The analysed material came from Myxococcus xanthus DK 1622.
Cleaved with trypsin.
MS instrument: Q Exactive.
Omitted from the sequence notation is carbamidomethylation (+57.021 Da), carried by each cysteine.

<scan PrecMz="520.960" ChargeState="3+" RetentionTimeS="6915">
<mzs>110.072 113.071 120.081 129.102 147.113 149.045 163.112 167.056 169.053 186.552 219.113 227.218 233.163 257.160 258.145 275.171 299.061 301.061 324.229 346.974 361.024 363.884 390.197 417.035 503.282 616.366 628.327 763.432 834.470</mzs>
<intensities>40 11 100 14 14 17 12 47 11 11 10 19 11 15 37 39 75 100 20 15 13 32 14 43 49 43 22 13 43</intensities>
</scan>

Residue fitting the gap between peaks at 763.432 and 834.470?
The gap equals 71.038 and corresponds to alanine (A), which has a residue mass of 71.037.

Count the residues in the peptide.
Peptide length = 14 residues.

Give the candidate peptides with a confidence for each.
VTLENAVAFLLDQK
Conf.: 0.99

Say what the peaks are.
F immonium at 120.081, y1-H2O at 129.102, y1 at 147.113, int(AF) at 219.113, y2-H2O at 257.160, y2-NH3 at 258.145, y2 at 275.171, y3 at 390.197, y4 at 503.282, y5 at 616.366, b6 at 628.327, y6 at 763.432, y7 at 834.470

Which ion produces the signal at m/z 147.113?
The identity of the m/z 147.113 peak is y1: the last residue (K), charge 1+.